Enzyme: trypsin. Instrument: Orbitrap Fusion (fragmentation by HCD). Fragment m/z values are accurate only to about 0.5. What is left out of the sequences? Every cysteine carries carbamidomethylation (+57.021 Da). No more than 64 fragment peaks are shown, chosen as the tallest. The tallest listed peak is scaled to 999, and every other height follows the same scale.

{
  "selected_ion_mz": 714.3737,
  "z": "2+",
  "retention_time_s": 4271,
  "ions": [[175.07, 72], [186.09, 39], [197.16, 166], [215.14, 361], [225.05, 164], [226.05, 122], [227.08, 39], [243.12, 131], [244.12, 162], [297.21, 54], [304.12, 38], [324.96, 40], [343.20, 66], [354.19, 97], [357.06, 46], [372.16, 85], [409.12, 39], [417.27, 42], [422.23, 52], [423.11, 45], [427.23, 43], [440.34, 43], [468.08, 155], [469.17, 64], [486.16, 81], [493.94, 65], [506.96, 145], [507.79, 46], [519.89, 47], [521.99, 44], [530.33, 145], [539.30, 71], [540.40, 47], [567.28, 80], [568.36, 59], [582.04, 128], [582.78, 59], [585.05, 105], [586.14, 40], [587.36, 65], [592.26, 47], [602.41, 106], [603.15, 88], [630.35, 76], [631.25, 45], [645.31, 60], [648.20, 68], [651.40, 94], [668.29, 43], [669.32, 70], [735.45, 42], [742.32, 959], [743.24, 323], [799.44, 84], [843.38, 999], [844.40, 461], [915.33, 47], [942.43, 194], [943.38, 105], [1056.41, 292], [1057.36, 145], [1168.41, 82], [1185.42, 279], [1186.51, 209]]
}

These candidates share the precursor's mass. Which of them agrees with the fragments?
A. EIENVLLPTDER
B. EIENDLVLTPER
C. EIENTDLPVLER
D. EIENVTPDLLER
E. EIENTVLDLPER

It's D: EIENVTPDLLER.

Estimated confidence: almost certain
Peak identities: {"y1": 175.07, "y2": 304.12, "y3": 417.27, "y4": 530.33, "y5": 645.31, "y6": 742.32, "y7": 843.38, "y7(2+)": 422.23, "y8": 942.43, "y9": 1056.41, "y10": 1185.42, "b2": 243.12, "b3": 372.16, "b4": 486.16, "b5": 585.05, "y10-17": 1168.41, "b2-18": 225.05, "b3-18": 354.19, "b4-18": 468.08, "b5-18": 567.28, "b6-18": 668.29, "b6-17": 669.32, "a2": 215.14, "b5 isotope": 586.14, "y6 isotope": 743.24, "y7 isotope": 844.40, "y8 isotope": 943.38, "y9 isotope": 1057.36, "y10 isotope": 1186.51}